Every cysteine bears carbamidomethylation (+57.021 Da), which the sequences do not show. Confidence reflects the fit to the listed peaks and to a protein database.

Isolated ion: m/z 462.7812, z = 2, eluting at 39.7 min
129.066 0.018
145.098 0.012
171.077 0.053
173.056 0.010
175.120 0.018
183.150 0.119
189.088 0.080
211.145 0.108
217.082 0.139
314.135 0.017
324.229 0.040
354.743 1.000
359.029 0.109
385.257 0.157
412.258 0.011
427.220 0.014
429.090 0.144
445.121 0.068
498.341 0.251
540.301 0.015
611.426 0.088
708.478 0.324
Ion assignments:
- 354.743: y6 2+
- 708.478: y6
- 498.341: y4
- 385.257: y3
- 217.082: b2
- 183.150: internal PI-CO
- 211.145: internal PI
- 611.426: y5
- 189.088: a2
- 324.229: internal PIL
- 175.120: y1
- 314.135: b3
- 540.301: b5
- 427.220: b4
- 412.258: y7 2+
Likeliest peptide: TDPILPIR (firm, 99%)
Modified residues: none
Molecular formula: C42H73N11O12
Mass error: +4.1 ppm
Matched intensity: 85%
Bond coverage: 6 of 7
Protein: Zinc finger CW-type PWWP domain protein 1 (ZCWPW1, Q9H0M4)
Location: 470-477
Taxon: Homo sapiens
Measured neutral mass: 923.548 Da
Residues whose order the peaks leave open: P6-I7

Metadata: Origin (species): Homo sapiens. Digested with trypsin. Which fragmentation method? HCD.